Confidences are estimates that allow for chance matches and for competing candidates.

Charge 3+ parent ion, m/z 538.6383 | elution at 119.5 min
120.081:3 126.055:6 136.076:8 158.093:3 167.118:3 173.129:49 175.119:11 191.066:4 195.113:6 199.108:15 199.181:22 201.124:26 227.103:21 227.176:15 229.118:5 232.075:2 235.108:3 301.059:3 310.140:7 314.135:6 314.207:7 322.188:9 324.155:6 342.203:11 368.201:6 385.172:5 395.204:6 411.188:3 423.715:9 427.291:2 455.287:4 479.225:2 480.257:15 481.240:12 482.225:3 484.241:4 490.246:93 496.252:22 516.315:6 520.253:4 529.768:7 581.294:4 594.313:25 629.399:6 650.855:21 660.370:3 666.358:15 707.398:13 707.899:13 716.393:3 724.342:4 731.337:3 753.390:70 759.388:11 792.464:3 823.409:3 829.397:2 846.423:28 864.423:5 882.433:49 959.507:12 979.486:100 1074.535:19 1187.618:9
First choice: SLILLDLSYNH[Carbamidomethyl]LR
Estimated probability: 70%
Neutral mass: 1612.893 Da
Fragment matches: imm. Y 136.076; y1-NH3+ 158.093; a2+ 173.129; y1+ 175.119; b2+ 201.124; b3+ 314.207; LLD internal 342.203; y6++ 423.715; b4+ 427.291; ILLD internal 455.287; y7++ 480.257; y9++ 594.313; y10++ 650.855; y11++ 707.398; y11++ isotope 707.899; y5+ 759.388; y6-NH3+ 829.397; y6+ 846.423; y7+ 959.507; y8+ 1074.535; y9+ 1187.618

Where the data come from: Species sampled: Homo sapiens. Sample details: material: intervertebral disc; extract: 4M guanidine hydrochloride extract, tryptic peptides; fraction: high pH reversed-phase fraction 2. Protease for the digest: trypsin. The peptide ions were fragmented by HCD; the mass spectrometer was Orbitrap Fusion Lumos.